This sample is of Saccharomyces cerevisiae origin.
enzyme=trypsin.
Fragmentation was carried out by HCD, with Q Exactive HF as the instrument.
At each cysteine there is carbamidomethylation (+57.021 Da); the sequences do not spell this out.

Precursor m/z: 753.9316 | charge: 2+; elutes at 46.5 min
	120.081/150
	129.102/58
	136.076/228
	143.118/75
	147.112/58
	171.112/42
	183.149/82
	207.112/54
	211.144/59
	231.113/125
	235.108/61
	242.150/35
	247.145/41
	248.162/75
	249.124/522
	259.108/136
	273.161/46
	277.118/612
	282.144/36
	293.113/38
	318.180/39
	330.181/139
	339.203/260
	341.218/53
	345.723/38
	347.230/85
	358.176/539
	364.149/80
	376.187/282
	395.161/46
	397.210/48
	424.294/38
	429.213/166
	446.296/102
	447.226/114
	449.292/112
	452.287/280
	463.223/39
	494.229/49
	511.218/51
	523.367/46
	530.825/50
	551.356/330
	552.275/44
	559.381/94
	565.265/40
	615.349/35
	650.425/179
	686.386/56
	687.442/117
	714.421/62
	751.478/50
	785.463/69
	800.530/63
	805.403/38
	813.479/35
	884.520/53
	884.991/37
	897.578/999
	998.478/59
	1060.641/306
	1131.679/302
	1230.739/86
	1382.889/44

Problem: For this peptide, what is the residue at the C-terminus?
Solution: The residue is lysine (K).

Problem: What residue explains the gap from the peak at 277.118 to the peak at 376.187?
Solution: Measured gap 99.069 versus residue mass 99.068: a match to valine (V).

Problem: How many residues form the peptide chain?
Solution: Length: 13 residues.

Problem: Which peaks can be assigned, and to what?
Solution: 147.11 = y1 | 248.16 = y2 | 347.23 = y3 | 446.30 = y4 | 559.38 = y5 | 687.44 = y6 | 800.53 = y7 | 897.58 = y8 | 449.29 = y8(2+) | 1060.64 = y9 | 530.83 = y9(2+) | 1131.68 = y10 | 1230.74 = y11 | 277.12 = b2 | 376.19 = b3 | 447.23 = b4 | 129.10 = y1-H2O | 259.11 = b2-H2O | 358.18 = b3-H2O | 429.21 = b4-H2O | 249.12 = a2 | 143.12 = int. VA-CO | 171.11 = int. VA | 183.15 = int. PI-CO | 207.11 = int. AY-CO | 211.14 = int. PI | 235.11 = int. AY | 242.15 = int. IQ | 247.15 = int. FV | 318.18 = int. FVA | 339.20 = int. PIQ | 341.22 = int. QLV | 452.29 = int. PIQL | 551.36 = int. PIQLV | 650.43 = int. PIQLVV | 120.08 = Imm-F | 136.08 = Imm-Y

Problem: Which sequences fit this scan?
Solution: {"EFVAYPIQLVVTK": 0.99}

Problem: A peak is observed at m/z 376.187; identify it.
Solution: The signal at m/z 376.187 is annotated b3: the first 3 residues (EFV), charge 1+.

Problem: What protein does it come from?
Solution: ATP-dependent molecular chaperone HSP82 (HSP82, P02829), residues 199 to 211.

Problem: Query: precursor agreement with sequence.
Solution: That is an error of -0.5 ppm, since the calculated m/z is 753.9320.